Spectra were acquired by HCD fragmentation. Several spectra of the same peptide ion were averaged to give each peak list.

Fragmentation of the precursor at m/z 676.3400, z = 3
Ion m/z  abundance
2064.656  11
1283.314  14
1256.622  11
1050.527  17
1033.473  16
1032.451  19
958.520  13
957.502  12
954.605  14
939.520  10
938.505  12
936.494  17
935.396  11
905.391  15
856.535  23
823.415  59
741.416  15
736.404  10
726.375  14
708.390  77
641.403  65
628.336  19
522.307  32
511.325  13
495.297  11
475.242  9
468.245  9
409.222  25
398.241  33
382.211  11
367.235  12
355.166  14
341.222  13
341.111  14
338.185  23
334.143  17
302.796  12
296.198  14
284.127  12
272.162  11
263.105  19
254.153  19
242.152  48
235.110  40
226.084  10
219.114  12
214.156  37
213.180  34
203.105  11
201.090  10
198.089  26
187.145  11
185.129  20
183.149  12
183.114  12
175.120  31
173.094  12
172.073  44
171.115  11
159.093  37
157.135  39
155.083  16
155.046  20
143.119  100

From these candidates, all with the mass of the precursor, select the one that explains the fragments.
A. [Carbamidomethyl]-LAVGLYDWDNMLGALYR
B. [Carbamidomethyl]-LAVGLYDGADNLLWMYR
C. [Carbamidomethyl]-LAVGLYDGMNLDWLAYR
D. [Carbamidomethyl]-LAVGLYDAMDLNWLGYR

C
b and y ions with a match: 8 for A, 8 for B, 13 for C and 7 for D.

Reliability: 99%
Labelled peaks: a1 = 143.119, internal-LA-CO = 157.135, imm. W = 159.093, b1 = 171.115, y1 = 175.120, internal-LA = 185.129, a2 = 214.156, internal-AY = 235.110, b2 = 242.152, y2 = 338.185, b3 = 341.222, b4 = 398.241, y3 = 409.222, b5 = 511.325, y4 = 522.307, y5 = 708.390, y6 = 823.415, y7 = 936.494, y8 = 1050.527